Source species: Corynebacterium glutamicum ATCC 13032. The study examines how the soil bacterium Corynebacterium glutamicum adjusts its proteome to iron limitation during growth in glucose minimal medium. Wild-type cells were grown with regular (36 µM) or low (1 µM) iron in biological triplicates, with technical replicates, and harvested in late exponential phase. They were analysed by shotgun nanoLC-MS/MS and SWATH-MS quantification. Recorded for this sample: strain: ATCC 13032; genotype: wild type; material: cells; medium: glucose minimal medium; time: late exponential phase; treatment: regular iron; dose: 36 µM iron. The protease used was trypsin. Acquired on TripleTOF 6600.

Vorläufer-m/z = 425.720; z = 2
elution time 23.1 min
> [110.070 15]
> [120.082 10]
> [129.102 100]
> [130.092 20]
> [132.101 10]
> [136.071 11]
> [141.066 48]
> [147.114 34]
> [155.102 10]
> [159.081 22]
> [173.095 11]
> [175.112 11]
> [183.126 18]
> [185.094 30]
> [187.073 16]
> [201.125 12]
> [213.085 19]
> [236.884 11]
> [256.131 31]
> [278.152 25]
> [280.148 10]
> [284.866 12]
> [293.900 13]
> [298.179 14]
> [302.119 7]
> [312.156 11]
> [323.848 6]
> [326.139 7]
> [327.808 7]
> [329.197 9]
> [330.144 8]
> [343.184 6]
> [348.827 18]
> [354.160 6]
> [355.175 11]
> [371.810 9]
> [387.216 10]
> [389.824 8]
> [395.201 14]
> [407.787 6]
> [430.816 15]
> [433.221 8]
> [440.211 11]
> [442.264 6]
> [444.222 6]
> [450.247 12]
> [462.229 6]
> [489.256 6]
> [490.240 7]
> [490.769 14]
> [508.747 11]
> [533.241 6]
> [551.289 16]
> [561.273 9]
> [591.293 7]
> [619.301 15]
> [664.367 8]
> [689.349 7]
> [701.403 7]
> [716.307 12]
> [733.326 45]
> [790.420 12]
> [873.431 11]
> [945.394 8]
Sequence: ADLTTAMK 90%
Mods: none; Calculated mass: 849.4266 Da; Matched intensity: 24%; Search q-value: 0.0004; Source protein: Uncharacterized ACR (Cgl0277, Q8NTM9); Measured neutral mass: 849.425 Da
Peak identities: 129.102 y1-H2O; 147.114 y1; 187.073 b2; 278.152 y2; 433.221 y4-NH3; 450.247 y4; 551.289 y5; 664.367 y6